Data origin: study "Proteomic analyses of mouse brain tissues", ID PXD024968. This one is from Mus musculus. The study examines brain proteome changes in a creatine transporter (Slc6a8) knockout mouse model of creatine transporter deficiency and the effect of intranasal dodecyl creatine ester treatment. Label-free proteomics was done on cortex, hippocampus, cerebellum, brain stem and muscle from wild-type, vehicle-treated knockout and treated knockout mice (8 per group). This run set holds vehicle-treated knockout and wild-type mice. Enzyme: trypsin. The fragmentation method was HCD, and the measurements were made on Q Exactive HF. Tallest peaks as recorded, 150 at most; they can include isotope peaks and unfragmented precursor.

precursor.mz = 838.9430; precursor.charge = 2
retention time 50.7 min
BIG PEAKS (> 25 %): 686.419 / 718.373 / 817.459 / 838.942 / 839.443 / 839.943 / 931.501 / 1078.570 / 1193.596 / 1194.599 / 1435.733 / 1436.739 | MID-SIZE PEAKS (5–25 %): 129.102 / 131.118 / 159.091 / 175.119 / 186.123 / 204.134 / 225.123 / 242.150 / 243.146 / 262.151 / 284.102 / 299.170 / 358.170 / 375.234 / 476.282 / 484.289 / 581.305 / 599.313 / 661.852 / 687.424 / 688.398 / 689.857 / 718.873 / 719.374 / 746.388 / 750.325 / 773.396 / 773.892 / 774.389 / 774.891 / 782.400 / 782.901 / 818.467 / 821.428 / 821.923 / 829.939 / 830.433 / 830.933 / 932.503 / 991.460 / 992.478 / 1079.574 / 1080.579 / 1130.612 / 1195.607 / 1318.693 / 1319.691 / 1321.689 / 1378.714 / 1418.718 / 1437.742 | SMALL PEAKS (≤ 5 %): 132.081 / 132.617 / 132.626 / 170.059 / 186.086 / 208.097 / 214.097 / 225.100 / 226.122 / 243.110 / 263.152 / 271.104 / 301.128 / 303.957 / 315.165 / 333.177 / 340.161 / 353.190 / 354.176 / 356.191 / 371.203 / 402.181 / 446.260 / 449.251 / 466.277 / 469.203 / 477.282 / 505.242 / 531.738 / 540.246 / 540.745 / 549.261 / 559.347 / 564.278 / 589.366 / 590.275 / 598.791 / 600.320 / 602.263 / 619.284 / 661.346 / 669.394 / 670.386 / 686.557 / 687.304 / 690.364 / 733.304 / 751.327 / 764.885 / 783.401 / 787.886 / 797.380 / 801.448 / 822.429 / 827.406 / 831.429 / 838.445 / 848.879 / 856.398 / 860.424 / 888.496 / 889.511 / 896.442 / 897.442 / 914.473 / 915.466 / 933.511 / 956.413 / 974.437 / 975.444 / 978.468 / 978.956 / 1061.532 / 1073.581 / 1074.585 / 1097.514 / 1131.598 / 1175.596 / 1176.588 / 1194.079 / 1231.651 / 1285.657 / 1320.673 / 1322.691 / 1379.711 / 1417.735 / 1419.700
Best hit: LQGGKDFNMPLTISR
Estimated probability: 0.99
Precursor mass error: -0.1 ppm
Matched intensity: 77%
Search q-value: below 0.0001
Species: Mus musculus
Identified fragments: 175.119 (y1) | 262.151 (y2) | 375.234 (y3) | 476.282 (y4) | 589.366 (y5) | 686.419 (y6) | 817.459 (y7) | 931.501 (y8) | 1078.570 (y9) | 1193.596 (y10) | 1321.689 (y11) | 661.346 (y11^2) | 1378.714 (y12) | 689.857 (y12^2) | 1435.733 (y13) | 718.373 (y13^2) | 782.400 (y14^2) | 242.150 (b2) | 299.170 (b3) | 356.191 (b4) | 484.289 (b5) | 599.313 (b6) | 746.388 (b7) | 860.424 (b8) | 991.460 (b9) | 669.394 (y6-17) | 914.473 (y8-17) | 1175.596 (y10-18) | 1417.735 (y13-18) | 1418.718 (y13-17) | 773.396 (y14-18^2) | 773.892 (y14-17^2) | 225.123 (b2-17) | 466.277 (b5-18) | 581.305 (b6-18) | 974.437 (b9-17) | 829.939 (parent-18^2) | 838.942 (parent^2) | 186.086 (QG internal) | 186.123 (GK internal) | 243.110 (QGG internal) | 243.146 (GGK internal) | 358.170 (GGKD internal) | 371.203 (QGGK internal) | 505.242 (KDFN internal) | 263.152 (y2 isotope) | 477.282 (y4 isotope) | 600.320 (b6 isotope) | 661.852 (y11^2 isotope) | 687.424 (y6 isotope) | 690.364 (y12^2 isotope) | 718.873 (y13^2 isotope) | 719.374 (y13^2 2nd isotope) | 774.389 (y14-17^2 isotope) | 774.891 (y14-17^2 2nd isotope) | 782.901 (y14^2 isotope) | 783.401 (y14^2 2nd isotope) | 818.467 (y7 isotope) | 839.443 (parent^2 isotope) | 839.943 (parent^2 2nd isotope) | 932.503 (y8 isotope) | 933.511 (y8 2nd isotope) | 975.444 (b9-17 isotope) | 1079.574 (y9 isotope) | 1080.579 (y9 2nd isotope) | 1194.599 (y10 isotope) | 1195.607 (y10 2nd isotope) | 1322.691 (y11 isotope) | 1379.711 (y12 isotope) | 1436.739 (y13 isotope) | 1437.742 (y13 2nd isotope)
Probable co-eluting peptide: WNTEDKVSHVSTGGGASLELLEGK, charge 3, m/z 838.75; its peaks: 204.134 (y2) | 301.128 (b2) | 333.177 (y3) | 446.260 (y4) | 559.347 (y5) | 1073.581 (y11) | 1231.651 (y13)